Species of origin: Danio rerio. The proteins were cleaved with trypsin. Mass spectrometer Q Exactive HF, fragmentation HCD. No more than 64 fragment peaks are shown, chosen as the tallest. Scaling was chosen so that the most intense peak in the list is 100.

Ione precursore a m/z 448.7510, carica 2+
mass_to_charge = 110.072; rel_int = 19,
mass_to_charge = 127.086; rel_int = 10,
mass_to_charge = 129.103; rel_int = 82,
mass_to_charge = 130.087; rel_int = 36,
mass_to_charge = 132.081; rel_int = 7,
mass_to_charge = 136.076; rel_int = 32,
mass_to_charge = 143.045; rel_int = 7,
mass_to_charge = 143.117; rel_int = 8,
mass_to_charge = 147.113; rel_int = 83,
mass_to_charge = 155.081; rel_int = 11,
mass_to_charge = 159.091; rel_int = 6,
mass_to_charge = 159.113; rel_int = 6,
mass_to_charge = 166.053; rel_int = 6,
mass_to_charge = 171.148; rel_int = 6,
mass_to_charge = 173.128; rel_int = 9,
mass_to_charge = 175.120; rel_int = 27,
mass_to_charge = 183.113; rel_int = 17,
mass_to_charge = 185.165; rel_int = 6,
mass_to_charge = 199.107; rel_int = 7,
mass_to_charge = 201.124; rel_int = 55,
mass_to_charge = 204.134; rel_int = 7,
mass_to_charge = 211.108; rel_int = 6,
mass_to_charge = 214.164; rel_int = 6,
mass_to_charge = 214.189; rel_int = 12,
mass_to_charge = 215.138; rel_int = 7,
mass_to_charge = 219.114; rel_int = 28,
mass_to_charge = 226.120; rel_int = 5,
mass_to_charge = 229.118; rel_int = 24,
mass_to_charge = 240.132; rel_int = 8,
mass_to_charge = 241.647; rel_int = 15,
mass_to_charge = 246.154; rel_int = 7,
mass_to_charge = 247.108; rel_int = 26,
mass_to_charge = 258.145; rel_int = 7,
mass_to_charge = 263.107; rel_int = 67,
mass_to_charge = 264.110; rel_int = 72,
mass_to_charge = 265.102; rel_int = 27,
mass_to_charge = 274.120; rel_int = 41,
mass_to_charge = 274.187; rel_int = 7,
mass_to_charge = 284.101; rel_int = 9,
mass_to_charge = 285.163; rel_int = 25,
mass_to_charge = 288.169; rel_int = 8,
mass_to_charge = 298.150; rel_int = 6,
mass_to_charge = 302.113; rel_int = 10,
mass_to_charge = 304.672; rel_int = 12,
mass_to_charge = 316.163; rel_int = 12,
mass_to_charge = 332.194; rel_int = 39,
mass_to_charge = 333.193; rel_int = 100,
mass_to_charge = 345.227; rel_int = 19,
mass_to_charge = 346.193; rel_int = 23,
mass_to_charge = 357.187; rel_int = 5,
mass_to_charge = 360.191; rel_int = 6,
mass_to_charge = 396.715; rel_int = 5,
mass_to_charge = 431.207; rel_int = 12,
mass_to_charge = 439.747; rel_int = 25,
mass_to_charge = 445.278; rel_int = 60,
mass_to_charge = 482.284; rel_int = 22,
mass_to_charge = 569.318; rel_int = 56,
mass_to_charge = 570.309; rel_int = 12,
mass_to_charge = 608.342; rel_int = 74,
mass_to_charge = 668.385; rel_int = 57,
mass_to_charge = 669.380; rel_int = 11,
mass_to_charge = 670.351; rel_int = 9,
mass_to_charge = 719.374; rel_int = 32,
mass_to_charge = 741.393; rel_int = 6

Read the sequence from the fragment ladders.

Precursor record: m/z 448.7510 | charge 2+ | neutral mass 895.487 Da.

With water plus a proton (19.018) as the starting point, the y ladder from the C-terminus reads:
y1 175.120: +156.102 = R
y2 274.187: +99.067 = V
y3 345.227: +71.040 = A
y4 482.284: +137.057 = H
y5 569.318: +87.034 = S
y6 668.385: +99.067 = V
From the last y ion to the whole peptide (MH+): 228.11 = maybe D + L/I, or E + V, or M + P; order not shown

Sequence with mass gaps: <gap 228.11>VSHAVR.

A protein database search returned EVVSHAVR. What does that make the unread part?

- EV: calculated 228.111, observed 228.11
Whole peptide: calculated 895.488 Da, measured 895.487.

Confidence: 99%
Fragment annotation:
H immonium: 110.072
y1: 175.120
a2: 201.124
b2-H2O: 211.108
b2: 229.118
y4^2: 241.647
y2: 274.187
y5^2: 285.163
y3: 345.227
prec-H2O^2: 439.747
y4: 482.284
y5: 569.318
y6: 668.385